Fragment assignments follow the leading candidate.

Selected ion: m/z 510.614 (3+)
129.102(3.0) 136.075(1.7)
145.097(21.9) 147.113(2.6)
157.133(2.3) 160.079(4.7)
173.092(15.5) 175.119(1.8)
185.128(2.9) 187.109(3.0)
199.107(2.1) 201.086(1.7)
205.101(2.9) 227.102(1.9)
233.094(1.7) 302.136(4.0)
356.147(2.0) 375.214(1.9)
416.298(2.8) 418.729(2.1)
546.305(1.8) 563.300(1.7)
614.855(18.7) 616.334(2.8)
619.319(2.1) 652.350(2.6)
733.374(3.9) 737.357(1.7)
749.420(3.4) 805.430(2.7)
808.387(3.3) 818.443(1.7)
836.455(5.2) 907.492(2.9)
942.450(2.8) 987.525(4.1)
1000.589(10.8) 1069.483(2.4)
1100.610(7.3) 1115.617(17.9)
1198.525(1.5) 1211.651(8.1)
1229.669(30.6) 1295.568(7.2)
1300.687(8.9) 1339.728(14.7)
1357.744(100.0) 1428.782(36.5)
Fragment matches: 147.113 is y1 | 416.298 is y3 | 1000.589 is y8 | 1115.617 is y9 | 614.855 is y10^2 | 1357.744 is y11 | 1428.782 is y12 | 173.092 is b2 | 302.136 is b3 | 129.102 is y1-18 | 1339.728 is y11-18 | 145.097 is a2 | 201.086 is internal-AE
ID: TAELDAVREELRK
Match confidence: almost certain
Mods: none; Molecular formula: C64H112N20O23; Calculated mass: 1528.8209 Da; Intensity explained: 64%; Bonds covered: 7 of 12; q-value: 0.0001; Source protein: Uncharacterized protein LOC113494126 isoform X1 (LOC113494126, A0A7E5VIJ3); Residues whose order the peaks leave open: A6-E10, L11-R12

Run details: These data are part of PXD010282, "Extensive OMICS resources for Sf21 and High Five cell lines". The study covers Spodoptera frugiperda and Trichoplusia ni. Sample conditions: strain: High Five; material: cells; extract: tryptic peptides, high pH reversed-phase prefractionated; method: MaxQuant Andromeda peak list, HCD FTMS. Proteins were cut into peptides with trypsin. Fragment m/z values are singly charged equivalents where a charge could be assigned, and as recorded otherwise.